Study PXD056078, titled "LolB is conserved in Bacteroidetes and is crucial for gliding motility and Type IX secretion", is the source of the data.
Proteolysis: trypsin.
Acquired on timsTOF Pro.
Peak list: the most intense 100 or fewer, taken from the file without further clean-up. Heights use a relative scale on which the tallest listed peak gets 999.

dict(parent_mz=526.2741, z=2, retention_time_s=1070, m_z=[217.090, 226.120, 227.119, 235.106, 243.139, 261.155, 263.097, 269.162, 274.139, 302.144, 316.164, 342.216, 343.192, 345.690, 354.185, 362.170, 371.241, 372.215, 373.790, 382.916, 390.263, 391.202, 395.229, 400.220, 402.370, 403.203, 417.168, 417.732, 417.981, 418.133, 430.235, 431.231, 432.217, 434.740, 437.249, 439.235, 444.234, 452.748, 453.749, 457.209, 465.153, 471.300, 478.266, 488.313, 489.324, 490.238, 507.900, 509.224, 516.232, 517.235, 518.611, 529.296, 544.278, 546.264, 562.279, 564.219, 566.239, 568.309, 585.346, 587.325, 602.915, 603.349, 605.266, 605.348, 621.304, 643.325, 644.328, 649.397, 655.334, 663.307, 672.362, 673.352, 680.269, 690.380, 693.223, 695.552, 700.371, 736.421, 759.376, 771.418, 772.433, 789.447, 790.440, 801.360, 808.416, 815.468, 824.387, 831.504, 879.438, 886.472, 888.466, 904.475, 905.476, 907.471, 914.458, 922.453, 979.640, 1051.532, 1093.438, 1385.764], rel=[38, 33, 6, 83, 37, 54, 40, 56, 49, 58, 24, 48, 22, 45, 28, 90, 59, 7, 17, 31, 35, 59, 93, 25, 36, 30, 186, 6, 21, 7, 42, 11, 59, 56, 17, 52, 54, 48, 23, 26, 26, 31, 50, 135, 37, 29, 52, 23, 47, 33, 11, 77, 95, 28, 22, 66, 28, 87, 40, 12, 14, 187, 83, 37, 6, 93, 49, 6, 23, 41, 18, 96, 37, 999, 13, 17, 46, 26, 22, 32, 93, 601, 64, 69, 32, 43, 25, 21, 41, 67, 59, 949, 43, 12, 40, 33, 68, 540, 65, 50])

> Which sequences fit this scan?
FDVSDVKNK - 0.99

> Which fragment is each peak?
235.11 -> a2 | 261.16 -> y2 | 342.22 -> internal-VKN | 345.69 -> y6++ | 362.17 -> b3 | 371.24 -> y3-H2O | 395.23 -> y7++ | 444.23 -> y8-NH3++ | 452.75 -> y8++ | 471.30 -> y4-NH3 | 488.31 -> y4 | 564.22 -> b5 | 585.35 -> y5-H2O | 603.35 -> y5 | 663.31 -> b6 | 672.36 -> y6-H2O | 673.35 -> y6-NH3 | 690.38 -> y6 | 772.43 -> y7-NH3 | 789.45 -> y7 | 886.47 -> y8-H2O | 904.48 -> y8 | 905.48 -> y8 isotope

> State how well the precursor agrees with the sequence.
Calculated m/z: 526.2746; error: -0.9 ppm.

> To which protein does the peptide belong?
GldM (gldM, Q5EGM3), residues 172 to 180 (shared; other genes: 2).